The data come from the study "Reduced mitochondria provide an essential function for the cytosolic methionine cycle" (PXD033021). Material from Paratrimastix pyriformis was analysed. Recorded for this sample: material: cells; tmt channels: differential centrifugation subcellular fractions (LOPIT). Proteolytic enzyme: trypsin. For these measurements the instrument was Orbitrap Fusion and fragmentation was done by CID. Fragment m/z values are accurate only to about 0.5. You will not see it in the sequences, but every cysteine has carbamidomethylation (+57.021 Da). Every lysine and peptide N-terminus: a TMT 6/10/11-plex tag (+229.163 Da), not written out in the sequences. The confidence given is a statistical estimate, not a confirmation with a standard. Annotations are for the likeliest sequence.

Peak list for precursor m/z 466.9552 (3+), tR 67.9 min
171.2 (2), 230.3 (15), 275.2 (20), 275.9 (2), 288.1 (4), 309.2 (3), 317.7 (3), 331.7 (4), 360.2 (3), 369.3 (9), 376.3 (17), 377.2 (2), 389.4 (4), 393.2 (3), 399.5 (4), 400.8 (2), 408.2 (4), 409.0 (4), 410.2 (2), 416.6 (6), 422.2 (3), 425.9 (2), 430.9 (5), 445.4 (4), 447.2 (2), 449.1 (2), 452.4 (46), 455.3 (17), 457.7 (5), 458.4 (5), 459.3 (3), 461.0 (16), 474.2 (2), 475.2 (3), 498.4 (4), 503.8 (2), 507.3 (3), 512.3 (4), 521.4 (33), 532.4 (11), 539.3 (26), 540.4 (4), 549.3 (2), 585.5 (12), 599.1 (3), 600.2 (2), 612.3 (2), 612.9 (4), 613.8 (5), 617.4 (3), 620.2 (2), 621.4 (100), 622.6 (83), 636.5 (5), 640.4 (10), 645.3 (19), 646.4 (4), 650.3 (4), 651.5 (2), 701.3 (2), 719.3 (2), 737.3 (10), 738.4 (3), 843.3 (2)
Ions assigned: y1 +K 376.3, y2 +Y 539.3, y3 +T 640.4, y4 +P 737.3, y4++ 369.3, y5++ +I 425.9, b1 +Y 393.2, b2 +R 549.3, b2++ 275.2, b5++ +IPT 430.9, b6++ +Y 512.3, b2-NH3 532.4, b3-NH3 645.3, a2 or y2-H2O 521.4, prec-H2O+++ 461.0, y1 iso1 377.2, y2 iso1 540.4, b3-NH3 iso1 646.4, y4 iso1 738.4
Candidate sequences:
  YRIPTYK (firm)
Monoisotopic mass: 1397.8437 Da
Share of listed intensity explained: 34%
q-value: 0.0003
Measured neutral mass: 1397.844 Da
Order not fixed by the main ion series: none